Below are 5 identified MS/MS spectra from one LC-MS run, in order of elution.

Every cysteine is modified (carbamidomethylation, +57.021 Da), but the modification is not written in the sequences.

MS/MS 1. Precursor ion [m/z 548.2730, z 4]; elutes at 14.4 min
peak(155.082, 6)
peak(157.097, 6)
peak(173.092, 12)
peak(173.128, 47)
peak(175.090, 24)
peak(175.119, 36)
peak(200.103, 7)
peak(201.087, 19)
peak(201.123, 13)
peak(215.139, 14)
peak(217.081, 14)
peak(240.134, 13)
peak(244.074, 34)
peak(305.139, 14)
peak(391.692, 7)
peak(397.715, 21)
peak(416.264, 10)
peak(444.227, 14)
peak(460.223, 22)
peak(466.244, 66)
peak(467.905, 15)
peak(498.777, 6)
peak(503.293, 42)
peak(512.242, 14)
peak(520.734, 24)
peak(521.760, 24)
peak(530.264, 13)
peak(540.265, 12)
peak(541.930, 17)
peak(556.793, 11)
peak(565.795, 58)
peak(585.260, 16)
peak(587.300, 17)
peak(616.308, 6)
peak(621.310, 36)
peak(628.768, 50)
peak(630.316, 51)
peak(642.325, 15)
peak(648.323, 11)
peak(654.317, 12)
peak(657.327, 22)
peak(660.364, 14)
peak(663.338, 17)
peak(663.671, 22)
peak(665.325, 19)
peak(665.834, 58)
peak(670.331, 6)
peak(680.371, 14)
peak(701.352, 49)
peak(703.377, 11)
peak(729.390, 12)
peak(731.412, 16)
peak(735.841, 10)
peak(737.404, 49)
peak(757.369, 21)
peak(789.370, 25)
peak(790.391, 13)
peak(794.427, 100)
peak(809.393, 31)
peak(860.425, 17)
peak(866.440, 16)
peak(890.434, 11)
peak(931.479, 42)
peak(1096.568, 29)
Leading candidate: AMKELSEAAEAQHGPHSAVAR [0.99]
Mods: none
Error: -0.8 ppm
Explained intensity: 69%
Neutral mass: 2189.063 Da
Order taken from the database: A1-M2, K3-E4, S6-E7, A11-Q12, P15-H16, A18-A20
Matched peaks: [(155.082, "int. GP"), (173.092, "int. EA-CO"), (173.128, "int. LS-CO"), (175.090, "a2"), (175.119, "y1"), (200.103, "int. AQ"), (201.087, "int. EA"), (201.123, "int. LS"), (217.081, "int. SE"), (397.715, "y8++"), (416.264, "y4"), (444.227, "y13+++"), (460.223, "b4"), (466.244, "y9++"), (467.905, "y14+++"), (503.293, "y5"), (521.760, "y10-NH3++"), (556.793, "y11-H2O++"), (565.795, "y11++"), (621.310, "y12-H2O++"), (630.316, "y12++"), (642.325, "b6-H2O"), (657.327, "y13-NH3++"), (663.338, "y19+++"), (663.671, "y19+++ iso1"), (665.834, "y13++"), (701.352, "y14++"), (737.404, "y7"), (757.369, "y15-NH3++"), (789.370, "b7"), (794.427, "y8"), (809.393, "y16++"), (860.425, "b8"), (931.479, "y9")]

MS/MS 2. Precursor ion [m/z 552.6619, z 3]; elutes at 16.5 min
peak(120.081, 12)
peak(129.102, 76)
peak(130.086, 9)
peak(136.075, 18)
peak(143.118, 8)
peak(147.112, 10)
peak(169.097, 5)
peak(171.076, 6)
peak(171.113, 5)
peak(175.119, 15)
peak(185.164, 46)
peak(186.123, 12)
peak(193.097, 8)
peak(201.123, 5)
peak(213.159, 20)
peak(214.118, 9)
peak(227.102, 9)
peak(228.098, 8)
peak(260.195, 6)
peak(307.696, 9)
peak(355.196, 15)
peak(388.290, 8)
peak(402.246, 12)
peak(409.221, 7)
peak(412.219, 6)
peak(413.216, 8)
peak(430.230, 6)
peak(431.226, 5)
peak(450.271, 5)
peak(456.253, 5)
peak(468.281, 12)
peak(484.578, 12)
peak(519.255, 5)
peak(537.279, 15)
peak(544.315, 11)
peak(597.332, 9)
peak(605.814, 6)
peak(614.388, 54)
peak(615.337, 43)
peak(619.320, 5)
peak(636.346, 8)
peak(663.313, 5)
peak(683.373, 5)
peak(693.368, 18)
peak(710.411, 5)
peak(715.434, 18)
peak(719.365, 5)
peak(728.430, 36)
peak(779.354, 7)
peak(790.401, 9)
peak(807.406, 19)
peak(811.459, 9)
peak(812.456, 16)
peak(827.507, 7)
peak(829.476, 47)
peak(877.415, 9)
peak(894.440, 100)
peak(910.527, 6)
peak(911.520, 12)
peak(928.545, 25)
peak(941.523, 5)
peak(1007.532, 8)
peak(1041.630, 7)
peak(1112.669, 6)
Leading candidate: GKGSTLAIVNTPEKLK [0.99]
Mods: none
Error: +1.3 ppm
Explained intensity: 61%
Neutral mass: 1654.964 Da
Order taken from the database: G1-K2, G3-T5, P12-E13
Matched peaks: [(129.102, "y1-H2O"), (130.086, "y1-NH3"), (147.112, "y1"), (169.097, "b2-NH3"), (185.164, "int. IV-CO"), (186.123, "b2"), (213.159, "int. IV"), (214.118, "int. VN"), (227.102, "int. PE"), (260.195, "y2"), (307.696, "y5++"), (355.196, "int. PEK"), (388.290, "y3"), (412.219, "int. VNTP"), (413.216, "b5-H2O"), (431.226, "b5"), (468.281, "int. PEKL"), (544.315, "b6"), (597.332, "b7-H2O"), (614.388, "y5"), (615.337, "b7"), (710.411, "b8-H2O"), (715.434, "y6"), (728.430, "b8"), (811.459, "y7-H2O"), (812.456, "y7-NH3"), (827.507, "b9"), (829.476, "y7"), (910.527, "y8-H2O"), (911.520, "y8-NH3"), (928.545, "y8"), (1041.630, "y9"), (1112.669, "y10")]

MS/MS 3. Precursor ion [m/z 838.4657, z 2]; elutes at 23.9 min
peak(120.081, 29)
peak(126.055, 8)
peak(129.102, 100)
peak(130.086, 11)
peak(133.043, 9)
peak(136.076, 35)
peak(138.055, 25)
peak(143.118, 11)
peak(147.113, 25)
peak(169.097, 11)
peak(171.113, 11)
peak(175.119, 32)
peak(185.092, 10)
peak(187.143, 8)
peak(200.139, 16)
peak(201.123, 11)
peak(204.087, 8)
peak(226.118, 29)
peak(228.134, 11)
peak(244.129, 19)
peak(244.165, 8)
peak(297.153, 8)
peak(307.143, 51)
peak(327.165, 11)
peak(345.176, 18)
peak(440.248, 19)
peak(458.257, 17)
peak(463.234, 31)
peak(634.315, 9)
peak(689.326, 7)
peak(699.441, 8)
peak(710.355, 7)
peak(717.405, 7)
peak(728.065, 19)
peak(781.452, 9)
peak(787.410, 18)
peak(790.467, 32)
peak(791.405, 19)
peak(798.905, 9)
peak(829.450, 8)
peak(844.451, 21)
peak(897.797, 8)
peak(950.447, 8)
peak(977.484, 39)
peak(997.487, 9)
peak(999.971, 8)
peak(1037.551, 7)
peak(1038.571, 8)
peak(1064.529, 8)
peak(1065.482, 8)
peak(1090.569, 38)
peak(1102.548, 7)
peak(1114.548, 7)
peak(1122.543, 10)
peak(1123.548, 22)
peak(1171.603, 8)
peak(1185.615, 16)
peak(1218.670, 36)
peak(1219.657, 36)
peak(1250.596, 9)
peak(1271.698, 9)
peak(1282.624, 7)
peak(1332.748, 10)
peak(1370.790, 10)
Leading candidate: DKTIKLWNTLGVCK [0.99]
Mods: only the fixed ones
Error: +2.5 ppm
Explained intensity: 45%
Neutral mass: 1674.917 Da
Order taken from the database: D1-K2, N8-L10, G11-V12
Matched peaks: [(129.102, "y1-H2O"), (130.086, "y1-NH3"), (133.043, "imm. C(cam)"), (147.113, "y1"), (226.118, "b2-H2O"), (244.129, "b2"), (307.143, "y2"), (327.165, "b3-H2O"), (345.176, "b3"), (440.248, "b4-H2O"), (458.257, "b4"), (463.234, "y4"), (699.441, "b6"), (791.405, "y7"), (829.450, "precursor-H2O++"), (977.484, "y8"), (1090.569, "y9"), (1218.670, "y10")]

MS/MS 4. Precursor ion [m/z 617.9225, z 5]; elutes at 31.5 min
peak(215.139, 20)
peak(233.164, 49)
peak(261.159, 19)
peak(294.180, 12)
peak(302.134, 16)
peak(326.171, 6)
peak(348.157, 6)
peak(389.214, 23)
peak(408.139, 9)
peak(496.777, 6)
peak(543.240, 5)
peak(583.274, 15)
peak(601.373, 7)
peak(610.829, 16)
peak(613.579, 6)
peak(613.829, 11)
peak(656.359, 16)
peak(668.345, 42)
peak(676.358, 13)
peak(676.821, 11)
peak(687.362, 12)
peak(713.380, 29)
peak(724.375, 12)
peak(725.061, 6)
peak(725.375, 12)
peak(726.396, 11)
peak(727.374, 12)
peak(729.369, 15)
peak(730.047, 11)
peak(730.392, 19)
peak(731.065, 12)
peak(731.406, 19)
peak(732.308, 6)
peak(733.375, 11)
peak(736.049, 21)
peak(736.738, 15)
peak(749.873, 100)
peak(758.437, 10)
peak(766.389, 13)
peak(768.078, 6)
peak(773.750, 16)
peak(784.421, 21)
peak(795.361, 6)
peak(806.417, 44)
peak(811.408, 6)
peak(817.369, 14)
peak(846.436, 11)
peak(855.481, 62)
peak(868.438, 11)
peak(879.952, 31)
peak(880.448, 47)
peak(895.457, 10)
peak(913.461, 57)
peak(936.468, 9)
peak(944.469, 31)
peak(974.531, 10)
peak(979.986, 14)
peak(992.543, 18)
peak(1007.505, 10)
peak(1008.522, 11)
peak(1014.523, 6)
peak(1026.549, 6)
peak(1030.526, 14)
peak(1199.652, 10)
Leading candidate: KIEIGDGAELTAEFLYDEVHPKQHAFK [0.99]
Mods: none
Error: +6.6 ppm
Explained intensity: 65%
Neutral mass: 3084.576 Da
Order taken from the database: K1-D6, E18-V19, K22-A25, F26-K27
Matched peaks: [(215.139, "int. LT"), (233.164, "int. FL-CO"), (261.159, "int. FL"), (294.180, "y2"), (302.134, "int. TAE"), (348.157, "int. AEF"), (408.139, "int. YDE"), (496.777, "y8++"), (610.829, "y10++"), (656.359, "b6"), (668.345, "y11++"), (713.380, "b7"), (729.369, "b14-NH3++"), (749.873, "y12++"), (758.437, "y6"), (784.421, "b8"), (806.417, "y13++"), (855.481, "y7"), (879.952, "y14++"), (880.448, "y14++ iso1"), (895.457, "b9-H2O"), (913.461, "b9"), (944.469, "y15++"), (979.986, "y16++"), (992.543, "y8"), (1008.522, "b10-H2O"), (1026.549, "b10"), (1030.526, "y17++")]

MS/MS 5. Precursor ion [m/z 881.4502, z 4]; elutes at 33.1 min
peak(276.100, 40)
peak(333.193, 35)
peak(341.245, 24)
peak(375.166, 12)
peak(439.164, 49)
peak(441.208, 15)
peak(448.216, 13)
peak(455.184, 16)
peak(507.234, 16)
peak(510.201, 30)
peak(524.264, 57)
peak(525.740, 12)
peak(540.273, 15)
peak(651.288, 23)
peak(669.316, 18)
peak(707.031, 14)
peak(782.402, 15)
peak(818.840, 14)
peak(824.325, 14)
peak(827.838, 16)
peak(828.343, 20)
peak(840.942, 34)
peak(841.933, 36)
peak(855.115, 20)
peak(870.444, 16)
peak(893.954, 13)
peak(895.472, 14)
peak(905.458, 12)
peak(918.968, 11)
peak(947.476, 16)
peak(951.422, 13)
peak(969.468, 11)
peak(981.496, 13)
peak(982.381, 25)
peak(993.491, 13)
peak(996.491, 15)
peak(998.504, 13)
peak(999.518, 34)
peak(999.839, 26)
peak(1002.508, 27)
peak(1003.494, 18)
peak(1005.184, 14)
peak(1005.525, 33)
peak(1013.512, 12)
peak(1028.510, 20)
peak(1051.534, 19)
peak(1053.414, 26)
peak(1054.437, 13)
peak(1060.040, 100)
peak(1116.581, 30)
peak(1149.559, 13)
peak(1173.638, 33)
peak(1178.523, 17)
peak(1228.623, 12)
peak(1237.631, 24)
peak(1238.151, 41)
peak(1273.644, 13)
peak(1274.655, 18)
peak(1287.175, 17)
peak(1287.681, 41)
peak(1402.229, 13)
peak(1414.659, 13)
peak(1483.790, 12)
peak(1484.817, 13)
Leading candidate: M[+15.9949]QYAPNTQVEILPQGHESPIFKQFFKDWK [0.90]
Mods: oxidation on M1
Error: +7.8 ppm
Explained intensity: 50%
Neutral mass: 3521.772 Da
Order taken from the database: M1-Q2, P5-Q8, P13-Q14, H16-S18, P19-K22, F24-K26, W28-K29
Matched peaks: [(276.100, "b2"), (333.193, "y2"), (375.166, "b3-CH4SO"), (439.164, "b3"), (441.208, "int. PNTQ"), (448.216, "y3"), (510.201, "b4"), (540.273, "int. PNTQV"), (669.316, "int. PNTQVE"), (707.031, "y17+++"), (841.933, "y13-NH3++"), (870.444, "y6"), (918.968, "y14++"), (947.476, "y15++"), (981.496, "y7-NH3"), (998.504, "y7"), (1002.508, "y16-H2O++"), (1005.184, "y25+++"), (1005.525, "y25+++ iso1"), (1051.534, "y17-NH3++"), (1060.040, "y17++"), (1116.581, "y18++"), (1178.523, "b10"), (1228.623, "y20-H2O++"), (1237.631, "y20++"), (1287.175, "y21++"), (1287.681, "y21++ iso1"), (1483.790, "y11")]

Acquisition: The material is from Homo sapiens. Conditions of this sample: material: extracellular vesicles from monocyte-derived macrophages. Digestion of the proteins employed trypsin. Fragmentation | HCD.